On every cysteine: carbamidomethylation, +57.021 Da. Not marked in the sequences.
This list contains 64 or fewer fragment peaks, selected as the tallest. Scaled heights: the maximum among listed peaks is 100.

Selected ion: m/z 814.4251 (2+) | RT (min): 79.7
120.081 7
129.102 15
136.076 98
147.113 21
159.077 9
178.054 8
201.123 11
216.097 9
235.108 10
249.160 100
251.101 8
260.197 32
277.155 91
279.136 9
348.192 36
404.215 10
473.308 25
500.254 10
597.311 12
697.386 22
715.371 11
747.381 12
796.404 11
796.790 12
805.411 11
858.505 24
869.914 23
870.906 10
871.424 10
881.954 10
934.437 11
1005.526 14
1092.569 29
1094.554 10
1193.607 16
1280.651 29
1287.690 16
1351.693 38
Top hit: YLASTSM(ox)GNTINVLK
Match confidence: 99%
PTMs: oxidation on M7; Elemental formula: C70H118N18O24S; Monoisotopic mass: 1626.8287 Da; Explained intensity: 73%; Bond coverage: 8 of 14; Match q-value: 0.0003; Protein match: Putative guanine nucleotide-exchange factor SED4 (SED4, P25365); Precursor neutral mass: 1626.836 Da; Residues whose order the peaks leave open: Y1-L2, S6-M7, G8-I11, N12-V13
Fragment matches:
ion	m/z
y1	147.113
y2	260.197
y4	473.308
y8	858.505
y10	1092.569
y11	1193.607
y11^2	597.311
y12	1280.651
y13	1351.693
b2	277.155
b3	348.192
y1-H2O	129.102
y13-CH4SO	1287.690
a2	249.160
precursor-H2O^2	805.411
int(AS)	159.077
int(NT)	216.097
imm Y	136.076

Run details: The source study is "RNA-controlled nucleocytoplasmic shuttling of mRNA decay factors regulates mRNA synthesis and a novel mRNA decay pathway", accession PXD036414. The sample comes from Saccharomyces cerevisiae. The sample: treatment: anti-FLAG pull-down (bait Xrn1-FLAG); extract: SDS-PAGE in-gel tryptic digest. Protease: trypsin. The spectra come from Q Exactive, and fragmentation was by HCD.